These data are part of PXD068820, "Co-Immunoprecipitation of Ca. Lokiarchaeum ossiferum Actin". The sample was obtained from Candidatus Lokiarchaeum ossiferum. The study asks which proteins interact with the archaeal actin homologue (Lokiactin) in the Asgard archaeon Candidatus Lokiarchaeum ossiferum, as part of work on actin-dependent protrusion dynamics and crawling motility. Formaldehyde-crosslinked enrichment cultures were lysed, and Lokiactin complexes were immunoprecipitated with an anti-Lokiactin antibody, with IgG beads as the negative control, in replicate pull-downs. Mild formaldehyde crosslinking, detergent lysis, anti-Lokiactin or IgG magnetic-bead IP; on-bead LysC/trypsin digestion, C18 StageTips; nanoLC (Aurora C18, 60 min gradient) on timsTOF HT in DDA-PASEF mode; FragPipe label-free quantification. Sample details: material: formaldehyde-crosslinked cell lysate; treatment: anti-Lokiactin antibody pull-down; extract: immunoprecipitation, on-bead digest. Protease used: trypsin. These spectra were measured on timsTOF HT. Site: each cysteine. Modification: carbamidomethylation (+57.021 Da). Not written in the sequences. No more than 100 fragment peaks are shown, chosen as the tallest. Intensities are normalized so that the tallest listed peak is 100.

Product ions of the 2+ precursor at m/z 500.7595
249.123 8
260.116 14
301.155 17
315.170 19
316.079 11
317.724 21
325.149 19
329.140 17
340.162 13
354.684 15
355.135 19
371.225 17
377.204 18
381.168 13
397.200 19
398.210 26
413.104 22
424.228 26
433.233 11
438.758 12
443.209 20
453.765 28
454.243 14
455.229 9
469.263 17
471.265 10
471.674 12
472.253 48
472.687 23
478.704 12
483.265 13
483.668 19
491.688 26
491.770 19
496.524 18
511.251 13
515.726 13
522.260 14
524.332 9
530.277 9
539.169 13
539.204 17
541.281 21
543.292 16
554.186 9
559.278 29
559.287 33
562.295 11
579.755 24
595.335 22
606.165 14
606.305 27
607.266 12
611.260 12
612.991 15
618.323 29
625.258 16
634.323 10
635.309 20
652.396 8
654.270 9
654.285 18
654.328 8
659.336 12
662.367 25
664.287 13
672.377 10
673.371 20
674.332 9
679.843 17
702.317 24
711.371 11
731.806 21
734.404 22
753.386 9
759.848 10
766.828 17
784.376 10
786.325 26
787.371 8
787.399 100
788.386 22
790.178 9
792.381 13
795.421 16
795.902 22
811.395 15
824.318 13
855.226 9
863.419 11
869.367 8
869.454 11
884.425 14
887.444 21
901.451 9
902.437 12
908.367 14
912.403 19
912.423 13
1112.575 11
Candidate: VNDLSPEAR
P(correct): 0.99
PTMs: none; Monoisotopic mass: 999.4985 Da; Precursor error: +5.9 ppm; Share of listed intensity explained: 19%; Bonds covered: 5 of 8; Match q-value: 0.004; Order not shown by the fragments: P6-R9
Peak annotations:
- y4, 472.253
- y5, 559.287
- y6, 672.377
- y7, 787.399
- y8, 901.451
- b3, 329.140
- y4-H2O, 454.243
- y4-NH3, 455.229
- y5-H2O, 541.281
- y8-NH3, 884.425
- b4-H2O, 424.228
- b5-H2O, 511.251
- a3, 301.155